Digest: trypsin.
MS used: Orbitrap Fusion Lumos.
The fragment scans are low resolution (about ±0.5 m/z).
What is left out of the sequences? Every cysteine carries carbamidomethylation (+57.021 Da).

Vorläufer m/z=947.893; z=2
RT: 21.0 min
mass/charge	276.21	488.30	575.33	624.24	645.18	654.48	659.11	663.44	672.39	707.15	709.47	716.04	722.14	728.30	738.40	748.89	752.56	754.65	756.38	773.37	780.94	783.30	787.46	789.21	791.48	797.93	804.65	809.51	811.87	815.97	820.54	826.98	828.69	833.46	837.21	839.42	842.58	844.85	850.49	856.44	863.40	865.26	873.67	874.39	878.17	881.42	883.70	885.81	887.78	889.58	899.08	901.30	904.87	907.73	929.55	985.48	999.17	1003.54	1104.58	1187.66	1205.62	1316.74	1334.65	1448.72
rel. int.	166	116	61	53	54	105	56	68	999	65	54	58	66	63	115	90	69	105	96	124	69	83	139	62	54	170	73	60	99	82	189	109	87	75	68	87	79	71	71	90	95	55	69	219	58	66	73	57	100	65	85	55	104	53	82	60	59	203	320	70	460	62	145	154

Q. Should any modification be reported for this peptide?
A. Modifications to report: none.

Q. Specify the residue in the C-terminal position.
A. Arginine (R)

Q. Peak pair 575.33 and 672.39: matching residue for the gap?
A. Gap: 97.06 | Match: proline (P) | Residue mass: 97.05

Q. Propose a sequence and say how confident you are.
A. EESTNETTESDPSPDTR
Estimated confidence: very strong, 99%
Other candidates: none

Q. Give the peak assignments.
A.
| m/z | ion |
|---|---|
| 276.21 | y2 +TR |
| 488.30 | y4 +PD |
| 575.33 | y5 +S |
| 672.39 | y6 +P |
| 787.46 | y7 +D |
| 1003.54 | y9 +ES |
| 1104.58 | y10 +T |
| 1205.62 | y11 +T |
| 1334.65 | y12 +E |
| 1448.72 | y13 +N |
| 791.48 | b7 |
| 654.48 | y6-H2O |
| 856.44 | y8-H2O |
| 985.48 | y9-H2O |
| 1187.66 | y11-H2O |
| 1316.74 | y12-H2O |
| 773.37 | b7-H2O |
| 874.39 | y8 or b8-H2O |